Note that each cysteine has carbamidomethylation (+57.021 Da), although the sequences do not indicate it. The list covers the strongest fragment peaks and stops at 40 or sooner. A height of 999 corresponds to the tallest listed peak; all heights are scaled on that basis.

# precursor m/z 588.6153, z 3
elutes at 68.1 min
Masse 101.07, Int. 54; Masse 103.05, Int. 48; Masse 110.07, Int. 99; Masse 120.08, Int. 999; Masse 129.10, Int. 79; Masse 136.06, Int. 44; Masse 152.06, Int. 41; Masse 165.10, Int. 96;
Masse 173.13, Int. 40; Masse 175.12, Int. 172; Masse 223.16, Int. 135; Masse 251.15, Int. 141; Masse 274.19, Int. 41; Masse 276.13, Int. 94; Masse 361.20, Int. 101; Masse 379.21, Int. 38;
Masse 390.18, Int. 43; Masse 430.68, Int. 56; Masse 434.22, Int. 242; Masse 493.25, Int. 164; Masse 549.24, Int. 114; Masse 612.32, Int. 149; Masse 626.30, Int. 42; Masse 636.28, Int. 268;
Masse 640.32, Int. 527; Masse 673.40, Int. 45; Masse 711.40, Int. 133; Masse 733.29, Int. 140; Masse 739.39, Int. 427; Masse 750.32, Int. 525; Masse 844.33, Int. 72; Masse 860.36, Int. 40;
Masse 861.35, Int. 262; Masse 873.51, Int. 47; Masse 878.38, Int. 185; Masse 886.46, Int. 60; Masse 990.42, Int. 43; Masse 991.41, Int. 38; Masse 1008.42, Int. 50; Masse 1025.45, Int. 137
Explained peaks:
175.12: y1
274.19: y2
434.22: y3
549.24: y4
636.28: y5
750.32: y6
878.38: y7
1025.45: y8
251.15: b2
379.21: b3
493.25: b5
640.32: b6
739.39: b7
886.46: b8
733.29: y6-NH3
861.35: y7-NH3
430.68: y7-H2O(2+)
1008.42: y8-NH3
361.20: b3-H2O
223.16: a2
612.32: a6
711.40: a7
276.13: int FQ
390.18: int FQN
101.07: imm. Q
110.07: imm. H
120.08: imm. F
Best hit: HIQGGFVFQNSDCVR [99%]
Modifications: only the fixed ones
Elemental formula: C76H114N24O23S
Intensity explained: 89%
Bond coverage: 12 of 14
Organism: Helicobacter cinaedi
Precursor neutral mass: 1762.824 Da

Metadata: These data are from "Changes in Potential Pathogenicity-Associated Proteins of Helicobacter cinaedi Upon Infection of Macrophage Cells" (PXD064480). Taxon: Helicobacter cinaedi CCUG 18818 = ATCC BAA-847. Sample details: strain: ATCC BAA-847. Enzyme used for proteolysis: trypsin. The spectra were recorded on Q Exactive HF.